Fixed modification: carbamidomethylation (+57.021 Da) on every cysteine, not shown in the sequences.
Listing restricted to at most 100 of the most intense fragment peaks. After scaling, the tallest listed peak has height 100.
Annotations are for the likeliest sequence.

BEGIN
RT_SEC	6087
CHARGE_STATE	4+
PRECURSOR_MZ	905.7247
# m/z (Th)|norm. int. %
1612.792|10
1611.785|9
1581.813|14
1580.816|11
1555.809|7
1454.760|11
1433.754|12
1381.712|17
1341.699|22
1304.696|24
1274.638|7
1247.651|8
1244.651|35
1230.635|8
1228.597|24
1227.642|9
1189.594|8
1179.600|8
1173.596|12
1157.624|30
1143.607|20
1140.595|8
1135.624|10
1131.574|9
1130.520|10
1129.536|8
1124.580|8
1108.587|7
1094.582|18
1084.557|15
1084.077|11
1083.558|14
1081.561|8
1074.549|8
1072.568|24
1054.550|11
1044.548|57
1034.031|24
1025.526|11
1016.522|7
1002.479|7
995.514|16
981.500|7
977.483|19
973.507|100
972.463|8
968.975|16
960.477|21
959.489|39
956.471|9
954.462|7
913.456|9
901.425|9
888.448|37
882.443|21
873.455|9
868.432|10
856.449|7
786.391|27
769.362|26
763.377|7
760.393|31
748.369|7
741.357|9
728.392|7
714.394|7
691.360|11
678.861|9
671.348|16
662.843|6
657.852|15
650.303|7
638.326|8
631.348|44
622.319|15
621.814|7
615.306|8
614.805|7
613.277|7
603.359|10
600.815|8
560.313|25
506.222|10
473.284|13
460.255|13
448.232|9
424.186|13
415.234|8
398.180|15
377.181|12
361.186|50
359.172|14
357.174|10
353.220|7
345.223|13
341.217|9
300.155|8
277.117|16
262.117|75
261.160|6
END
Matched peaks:
| m/z | ion |
|---|---|
| 262.12 | b2 |
| 341.22 | int VLQ |
| 345.22 | y3 |
| 357.17 | int LQD |
| 361.19 | b3 |
| 398.18 | int PYH |
| 460.26 | b4 |
| 473.28 | y4 |
| 560.31 | y5 |
| 614.81 | b12^2+ |
| 615.31 | b12^2+ isotope |
| 631.35 | y6 |
| 662.84 | b13-NH3^2+ |
| 671.35 | b13^2+ |
| 691.36 | y13^2+ |
| 760.39 | y7 |
| 888.45 | y8 |
| 913.46 | y17^2+ |
| 959.49 | y9 |
| 968.98 | y18-NH3^2+ |
| 977.48 | y18^2+ |
| 1034.03 | y19^2+ |
| 1054.55 | y10-H2O |
| 1072.57 | y10 |
| 1074.55 | y20-H2O^2+ |
| 1083.56 | y20^2+ |
| 1129.54 | b11 |
| 1131.57 | y21-NH3^2+ |
| 1143.61 | y11 |
| 1179.60 | b22-H2O^2+ |
| 1227.64 | y12-NH3 |
| 1228.60 | b12 |
| 1230.64 | b23-NH3^2+ |
| 1244.65 | y12 |
| 1341.70 | b13 |
| 1381.71 | y13 |
| 1454.76 | b14 |
| 1580.82 | y30^2+ |
| 1611.79 | y15 |
| 1612.79 | y15 isotope |
Peptide candidates:
1. FNVVPYHGGTGVLLVLQDVTEHTALAQEASQVAR [0.99]
Precursor error: -2.7 ppm
Bonds covered: 22 of 33
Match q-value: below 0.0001
Source protein: histidine kinase (NITMOv2_3256, A0A0K2GFC2)
Protein positions: 163-196
Species: Nitrospira moscoviensis
Measured neutral mass: 3618.870 Da
Residues whose order the peaks leave open: F1-N2, P5-G11, D18-V19, T20-E21, V32-R34

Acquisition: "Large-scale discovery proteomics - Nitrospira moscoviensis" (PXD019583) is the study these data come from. Species: Nitrospira moscoviensis. Experimental condition: run type: fraction series; strain: M-1; genome: NZ_CP011801.1; material: cells; medium: NOB mineral salts medium with nitrite; setting: membrane bioreactor, steady state; extract: soluble protein fraction, high pH reversed-phase fractionated; fraction: high pH fraction 8. Digest: trypsin. The mass spectrometer was Q Exactive.